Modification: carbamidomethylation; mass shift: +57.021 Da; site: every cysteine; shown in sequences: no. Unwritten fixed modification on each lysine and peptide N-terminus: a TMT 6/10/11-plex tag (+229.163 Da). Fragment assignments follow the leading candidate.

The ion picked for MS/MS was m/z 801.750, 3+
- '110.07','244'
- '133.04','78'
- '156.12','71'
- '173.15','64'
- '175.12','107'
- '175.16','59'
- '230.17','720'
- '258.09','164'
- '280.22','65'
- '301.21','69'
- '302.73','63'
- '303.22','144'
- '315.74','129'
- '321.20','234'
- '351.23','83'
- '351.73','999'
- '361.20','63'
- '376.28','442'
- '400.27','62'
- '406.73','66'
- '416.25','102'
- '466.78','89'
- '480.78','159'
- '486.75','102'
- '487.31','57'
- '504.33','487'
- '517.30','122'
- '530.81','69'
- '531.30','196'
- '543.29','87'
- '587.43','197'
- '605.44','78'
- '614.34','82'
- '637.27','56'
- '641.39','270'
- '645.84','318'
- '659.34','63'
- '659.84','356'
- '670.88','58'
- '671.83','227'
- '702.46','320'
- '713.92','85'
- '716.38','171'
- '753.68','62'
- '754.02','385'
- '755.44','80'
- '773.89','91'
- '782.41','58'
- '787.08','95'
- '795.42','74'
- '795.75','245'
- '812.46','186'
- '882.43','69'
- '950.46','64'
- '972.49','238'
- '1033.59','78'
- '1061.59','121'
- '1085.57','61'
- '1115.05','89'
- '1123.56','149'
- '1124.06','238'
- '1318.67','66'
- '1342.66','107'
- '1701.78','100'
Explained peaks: 376.28 y1 +K, 504.33 y2 +Q, 641.39 y3 +H, 321.20 y3++, 755.44 y4 +N, 812.46 y5 +G, 406.73 y5++, 972.49 y6 +C, 486.75 y6++, 1085.57 y7 +I, 543.29 y7++, 1342.66 y9 +PC, 671.83 y9++, 1701.78 y12 +EET, 587.43 b1 +K, 702.46 b2 +N[Deamidated], 351.73 b2++, 416.25 b3++ +E, 480.78 b4++ +E, 1061.59 b5 +T, 531.30 b5++, 1318.67 b7 +PC, 659.84 b7++, 716.38 b8++ +I, 950.46 b12++, 487.31 y2-NH3, 1033.59 a5, 795.75 prec-H2O+++, 258.09 int. PC, 110.07 imm. H, 133.04 imm. C(cam), 230.17 tag ion
Best hit: KN[Deamidated]EETPCICGNHQK
P(correct): 99%
Bonds covered: 12 of 13 | Source protein: Pregnancy zone protein-like (LOC611458, A0A8P0NTM6) | Protein positions: 844-857 | Species: Canis lupus | Measured neutral mass: 2402.228 Da | Residues whose order the peaks leave open: P6-C7

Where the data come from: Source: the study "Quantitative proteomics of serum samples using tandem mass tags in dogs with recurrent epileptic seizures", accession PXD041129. Origin (species): Canis lupus. Serum proteomes of dogs were compared across four groups: healthy controls, idiopathic epilepsy with antiepileptic medication, idiopathic epilepsy without medication, and structural epilepsy. Samples were labeled with TMT six-plex and pooled with an internal standard. Sample conditions: material: serum. Digestion of the proteins employed trypsin. Spectrometer: Q Exactive.